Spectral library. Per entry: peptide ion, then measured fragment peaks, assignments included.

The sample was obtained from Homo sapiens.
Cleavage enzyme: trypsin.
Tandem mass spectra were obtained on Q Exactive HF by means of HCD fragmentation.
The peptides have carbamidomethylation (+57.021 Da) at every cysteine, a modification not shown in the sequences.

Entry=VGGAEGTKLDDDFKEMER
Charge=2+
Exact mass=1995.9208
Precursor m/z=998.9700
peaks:
110.947 [440]
110.956 [134]
110.993 [366]
111.049 [430]
111.058 [624]
111.104 [236]
126.055 [245]
129.103 [239] <a2>
138.055 [487]
168.066 [341]
175.119 [707] <y1>
186.076 [207]
204.087 [976]
214.118 [168] <b3>
257.160 [113]
303.083 [384]
315.130 [141] <internal GGAE>
366.133 [144]
389.222 [119]
390.218 [96]
414.202 [136] <b5>
435.203 [255] <y3>
536.249 [115]
553.292 [101]
554.260 [261] <b7-18>
564.243 [189] <y4>
572.268 [122] <b7>
666.368 [91]
692.343 [136] <y5>
700.368 [180] <b8>
713.345 [106] <y11^2>
763.861 [106] <y12^2>
792.375 [368] <y13^2>
795.448 [122] <b9-18>
813.452 [250] <b9>
839.410 [616] <y6>
856.899 [128] <y14^2>
857.398 [211] <y14^2 isotope>
892.914 [133]
902.456 [151]
920.928 [254] <y16^2>
928.476 [261] <b10>
940.927 [90] <y17-17^2>
949.439 [276] <y17^2>
949.942 [358] <y17^2 isotope>
950.426 [302]
954.438 [582] <y7>
981.493 [221]
981.959 [130]
989.966 [733] <p-18^2>
990.467 [1000] <p-17^2>
990.954 [590]
1043.512 [193] <b11>
1044.505 [268]
1069.458 [374] <y8>
1121.569 [135]
1158.529 [264] <b12>
1159.565 [150]
1184.486 [481] <y9>
1297.579 [835] <y10>
1425.666 [341] <y11>
1526.718 [119] <y12>
1583.736 [317] <y13>
1822.830 [114] <b17>
$$$$
Assignment confidence: 0.99

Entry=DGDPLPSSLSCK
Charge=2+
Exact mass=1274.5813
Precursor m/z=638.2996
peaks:
101.071 [55]
102.055 [58]
110.072 [46]
115.086 [69]
120.081 [71]
129.103 [307] <y1-18>
130.086 [61] <y1-17>
136.076 [123]
145.097 [75]
147.113 [139] <y1>
172.071 [54]
173.056 [95] <b2>
173.092 [131]
173.128 [73]
175.120 [110]
182.128 [71]
183.113 [142]
183.150 [307]
185.165 [167]
200.140 [206]
201.122 [66]
211.144 [183]
213.159 [75]
216.097 [85]
216.732 [168]
217.082 [89]
228.132 [76]
230.148 [81]
245.077 [161]
271.138 [51]
286.175 [75]
288.083 [121] <b3>
307.143 [52] <y2>
319.160 [70]
356.144 [70]
369.225 [89]
372.186 [62]
385.135 [188] <b4>
389.212 [72]
389.692 [182] <y7^2>
394.173 [81] <y3>
481.237 [66]
494.759 [62] <y9^2>
498.217 [66] <b5>
588.770 [78]
594.292 [69] <y5>
663.297 [256]
681.321 [45] <y6>
745.399 [62]
776.379 [262]
778.377 [1000] <y7>
818.403 [81]
874.444 [74] <y8-17>
875.450 [113]
876.443 [71]
889.464 [157]
890.456 [64]
891.454 [85] <y8>
917.485 [56]
988.522 [272] <y9>
1017.459 [51]
1062.474 [61]
1090.580 [50]
1186.631 [153]
$$$$
Assignment confidence: 0.99